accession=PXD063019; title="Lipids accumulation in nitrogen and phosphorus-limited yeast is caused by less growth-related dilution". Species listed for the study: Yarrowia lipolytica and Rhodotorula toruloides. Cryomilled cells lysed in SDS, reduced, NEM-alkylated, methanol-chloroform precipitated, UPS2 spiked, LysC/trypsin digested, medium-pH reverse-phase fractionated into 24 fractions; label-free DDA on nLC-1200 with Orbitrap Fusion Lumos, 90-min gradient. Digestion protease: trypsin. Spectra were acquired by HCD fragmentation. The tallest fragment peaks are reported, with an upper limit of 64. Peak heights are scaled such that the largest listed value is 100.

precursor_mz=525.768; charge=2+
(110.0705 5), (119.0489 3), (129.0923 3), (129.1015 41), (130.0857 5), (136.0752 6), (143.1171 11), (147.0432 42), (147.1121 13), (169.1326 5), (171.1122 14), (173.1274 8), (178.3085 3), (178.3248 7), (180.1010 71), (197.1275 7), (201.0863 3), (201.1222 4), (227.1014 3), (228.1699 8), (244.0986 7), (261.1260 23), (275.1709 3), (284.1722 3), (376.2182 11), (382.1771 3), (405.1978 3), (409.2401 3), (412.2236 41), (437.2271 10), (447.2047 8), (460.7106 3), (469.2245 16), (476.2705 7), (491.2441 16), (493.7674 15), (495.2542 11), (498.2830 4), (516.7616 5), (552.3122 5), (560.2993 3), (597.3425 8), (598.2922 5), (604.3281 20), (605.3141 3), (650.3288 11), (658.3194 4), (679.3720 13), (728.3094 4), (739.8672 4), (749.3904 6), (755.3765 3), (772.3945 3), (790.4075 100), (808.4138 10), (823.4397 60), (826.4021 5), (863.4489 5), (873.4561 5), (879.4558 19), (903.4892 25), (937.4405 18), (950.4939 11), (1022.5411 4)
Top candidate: IM(+15.99)WIDTQK
Confidence in the match: 0.99
Modified residues: oxidation on M2
Elemental formula: C47H75N11O14S
Share of listed intensity explained: 39%
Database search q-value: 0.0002
Measured neutral mass: 1049.521 Da
Fragment annotation:
y(1): 147.1121
y(2): 275.1709
y(3): 376.2182
y(4): 491.2441
y(5): 604.3281
y(6): 790.4075
y(7): 937.4405
y(7) 2+: 469.2245
b(2): 261.1260
b(3): 447.2047
y(1)-H2O: 129.1015
y(1)-NH3: 130.0857
y(6)-H2O: 772.3945
y(7)-CH4SO 2+: 437.2271
y(7)-NH3 2+: 460.7106
b(2)-CH4SO: 197.1275
p-CH4SO 2+: 493.7674
p-H2O 2+: 516.7616